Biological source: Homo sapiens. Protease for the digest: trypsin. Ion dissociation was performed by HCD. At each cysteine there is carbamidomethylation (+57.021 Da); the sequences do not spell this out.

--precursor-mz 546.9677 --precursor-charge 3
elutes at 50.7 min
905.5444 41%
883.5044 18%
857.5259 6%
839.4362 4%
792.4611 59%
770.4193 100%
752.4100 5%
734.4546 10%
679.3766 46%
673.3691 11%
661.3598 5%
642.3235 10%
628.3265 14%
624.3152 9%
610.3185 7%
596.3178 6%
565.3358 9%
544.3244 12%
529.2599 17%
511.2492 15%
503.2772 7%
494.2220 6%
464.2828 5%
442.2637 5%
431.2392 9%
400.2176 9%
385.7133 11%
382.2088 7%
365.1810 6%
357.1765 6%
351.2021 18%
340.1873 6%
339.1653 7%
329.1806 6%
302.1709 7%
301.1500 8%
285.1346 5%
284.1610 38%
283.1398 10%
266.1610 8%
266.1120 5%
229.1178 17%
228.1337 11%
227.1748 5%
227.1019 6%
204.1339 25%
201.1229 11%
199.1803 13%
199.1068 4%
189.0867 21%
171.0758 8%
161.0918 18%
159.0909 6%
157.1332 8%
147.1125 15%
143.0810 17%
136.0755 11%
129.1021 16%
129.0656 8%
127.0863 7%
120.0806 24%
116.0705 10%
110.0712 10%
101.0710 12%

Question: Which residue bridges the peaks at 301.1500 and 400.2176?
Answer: Gap of 99.0676 observed, consistent with residue mass 99.0684 for valine (V).

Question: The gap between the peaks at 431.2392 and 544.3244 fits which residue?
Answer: They sit 113.0852 apart, and that matches leucine or isoleucine (L/I) (residue mass 113.0841).

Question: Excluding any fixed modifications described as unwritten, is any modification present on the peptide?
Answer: Yep: carbamylation on the N-terminus.

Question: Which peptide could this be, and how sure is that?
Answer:
1. (carb)-EKVEVQLPELFHK	99%

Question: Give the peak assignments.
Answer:
  147.1125 y1
  431.2392 y3
  544.3244 y4
  673.3691 y5
  770.4193 y6
  385.7133 y6^2
  883.5044 y7
  301.1500 b2
  400.2176 b3
  529.2599 b4
  628.3265 b5
  129.1021 y1-H2O
  266.1610 y2-H2O
  752.4100 y6-H2O
  661.3598 y11-NH3^2
  283.1398 b2-H2O
  382.2088 b3-H2O
  511.2492 b4-H2O
  610.3185 b5-H2O
  596.3178 b10-NH3^2
  339.1653 int EVQ-H2O
  340.1873 int LPE
  357.1765 int EVQ
  624.3152 int PELFH
  101.0710 immonium Q
  110.0712 immonium H
  120.0806 immonium F